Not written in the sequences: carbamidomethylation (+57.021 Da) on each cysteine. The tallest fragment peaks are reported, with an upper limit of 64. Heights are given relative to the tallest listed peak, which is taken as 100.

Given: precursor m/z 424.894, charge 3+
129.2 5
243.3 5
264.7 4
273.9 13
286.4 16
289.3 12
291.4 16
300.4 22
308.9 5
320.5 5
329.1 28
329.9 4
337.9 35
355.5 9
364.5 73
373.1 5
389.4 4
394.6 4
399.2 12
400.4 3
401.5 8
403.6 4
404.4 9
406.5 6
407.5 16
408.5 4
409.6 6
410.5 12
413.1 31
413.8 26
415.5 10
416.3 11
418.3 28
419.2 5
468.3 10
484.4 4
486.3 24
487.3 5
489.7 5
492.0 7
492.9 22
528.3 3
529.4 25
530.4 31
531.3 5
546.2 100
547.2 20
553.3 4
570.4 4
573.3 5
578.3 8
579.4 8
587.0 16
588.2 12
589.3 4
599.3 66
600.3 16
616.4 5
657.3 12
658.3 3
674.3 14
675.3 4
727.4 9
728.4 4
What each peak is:
  289.3 y2
  418.3 y3
  546.2 y4
  273.9 y4^2
  674.3 y5
  337.9 y5^2
  399.2 b3
  486.3 b4
  599.3 b5
  300.4 b5^2
  727.4 b6
  364.5 b6^2
  492.9 b8^2
  528.3 y4-H2O
  657.3 y5-NH3
  468.3 b4-H2O
  291.4 b5-H2O^2
  129.2 a1
  400.4 b3 13C
  419.2 y3 13C
  487.3 b4 13C
  547.2 y4 13C
  600.3 b5 13C
  658.3 y5-NH3 13C
  675.3 y5 13C
  728.4 b6 13C
Ranked matches:
- RIESLQQENR (confidence 99%)
Mods: none
Monoisotopic mass: 1271.6582 Da
Bond coverage: 6 of 9
Residues the ladder does not order: R1-E3, N9-R10

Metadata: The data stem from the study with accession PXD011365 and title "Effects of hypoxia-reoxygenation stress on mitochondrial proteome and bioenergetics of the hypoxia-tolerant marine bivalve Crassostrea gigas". Sample origin: Magallana gigas. Experimental condition: material: gill mitochondria; extract: phosphoprotein-enriched mitochondrial proteins. Proteolysis was carried out with trypsin. Fragment masses are of low resolution, good to about 0.5 m/z.